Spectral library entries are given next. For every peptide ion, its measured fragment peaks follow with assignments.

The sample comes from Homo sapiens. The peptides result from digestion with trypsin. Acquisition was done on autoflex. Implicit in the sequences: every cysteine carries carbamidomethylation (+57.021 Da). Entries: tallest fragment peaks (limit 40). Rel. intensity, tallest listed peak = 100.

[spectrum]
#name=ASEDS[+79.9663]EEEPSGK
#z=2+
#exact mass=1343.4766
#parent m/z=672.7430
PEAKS
347.1674	39
388.2167	100 y_4+
423.1929	20
499.2496	32 y_5-H2O+
499.6551	22
517.2586	76 y_5+
535.7175	21
544.7195	28 y_10-H3PO4++
549.6868	24
551.6749	21
558.6968	34
565.2222	63
579.2334	34
594.6880	22
600.1522	20
606.2482	21
614.7608	45
615.7530	38
616.2203	18
623.2106	47
623.7562	79 prec-H3PO4++
624.2584	80 prec-H3PO4++ isotope
637.2198	34 y_11++
645.2451	18
646.3011	19 y_6+
663.7431	71 prec-H2O++
720.2706	37
788.2421	21
844.3602	18 y_8-H3PO4+
859.2904	64 b_8-H3PO4+
887.2758	81
917.3402	20
942.3458	47 y_8+
957.2665	26 b_8+
959.3922	72 y_9-H3PO4+
1015.3323	22
1019.4027	28
1048.5237	18
1057.3672	25 y_9+
1117.3851	34
Estimated confidence: 0.99

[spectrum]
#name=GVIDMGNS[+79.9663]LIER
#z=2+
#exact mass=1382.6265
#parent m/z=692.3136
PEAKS
255.0986	9
304.1587	13 y_2+
385.2093	15 b_4+
418.1774	8
440.2430	8
465.2267	8
517.2498	11
530.3304	8 y_4+
531.3215	10
549.2209	14 y_9-NH3++
557.7426	8 y_9++
566.2919	13
577.7289	8
614.2756	29 y_10++
626.7765	9
627.2980	8
635.3181	13
643.3510	8
644.3277	7
667.2747	8
683.7992	15 prec-NH3++
684.8475	11
698.3312	8
713.3871	27 y_6-H3PO4+
770.4105	22 y_7-H3PO4+
771.4094	28
787.3967	11
811.3719	20 y_6+
812.3604	10
868.3895	100 y_7+
877.4418	14
878.4324	15
901.4385	20
901.4664	14 y_8-H3PO4+
952.4081	8
999.4279	39 y_8+
1016.4736	28 y_9-H3PO4+
1114.4468	34 y_9+
1116.4454	17
1227.5566	14 y_10+
Estimated confidence: 0.99